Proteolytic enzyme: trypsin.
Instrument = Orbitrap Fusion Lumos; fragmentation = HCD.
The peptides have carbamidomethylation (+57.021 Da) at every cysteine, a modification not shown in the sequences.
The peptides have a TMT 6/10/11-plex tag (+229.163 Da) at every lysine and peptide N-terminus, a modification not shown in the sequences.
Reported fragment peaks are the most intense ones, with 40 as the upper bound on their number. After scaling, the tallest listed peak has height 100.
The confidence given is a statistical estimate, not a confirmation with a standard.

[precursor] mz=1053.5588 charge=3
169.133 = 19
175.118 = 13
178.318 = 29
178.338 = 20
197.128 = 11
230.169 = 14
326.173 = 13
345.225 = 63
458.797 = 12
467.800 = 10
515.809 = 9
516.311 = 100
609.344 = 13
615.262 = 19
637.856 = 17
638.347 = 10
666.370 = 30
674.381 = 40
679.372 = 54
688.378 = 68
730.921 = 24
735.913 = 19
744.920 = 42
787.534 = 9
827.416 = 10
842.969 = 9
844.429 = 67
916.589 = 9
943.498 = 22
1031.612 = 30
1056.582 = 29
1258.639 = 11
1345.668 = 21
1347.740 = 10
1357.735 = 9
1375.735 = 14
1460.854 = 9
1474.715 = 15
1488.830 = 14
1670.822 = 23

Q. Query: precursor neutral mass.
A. 3157.655 Da; that is (m/z − 1.00728) times 3.

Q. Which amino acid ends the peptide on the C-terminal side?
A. It is arginine (R).

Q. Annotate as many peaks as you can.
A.
m/z 175.118: y1 +R
m/z 345.225: y3 +GI
m/z 844.429: y7
m/z 943.498: y8 +V
m/z 1056.582: y9 +I
m/z 1258.639: y11 +SD
m/z 1345.668: y12 +S
m/z 1474.715: y13 +E
m/z 1670.822: y15 +PV
m/z 787.534: b3 +TKV
m/z 916.589: b4 +E
m/z 458.797: b4 2+
m/z 1031.612: b5 +N(deam)
m/z 516.311: b5 2+
m/z 609.344: b7 2+ +GE
m/z 637.856: b8 2+ +G
m/z 1375.735: b9 +T
m/z 688.378: b9 2+
m/z 1488.830: b10 +I
m/z 744.920: b10 2+
m/z 842.969: b12 2+ +PV
m/z 827.416: y7-NH3
m/z 1357.735: b9-H2O
m/z 679.372: b9-H2O 2+
m/z 735.913: b10-H2O 2+
m/z 169.133: internal PV-CO
m/z 197.128: internal PV
m/z 326.173: internal PVE
m/z 615.262: internal PVESSD
m/z 230.169: cleaved tag

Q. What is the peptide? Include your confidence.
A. TKVEN(deam)GEGTIPVESSDIVPTWDGIR (confidence 99%)

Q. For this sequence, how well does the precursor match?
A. Since the calculated m/z is 1053.5589, the error works out to -0.1 ppm.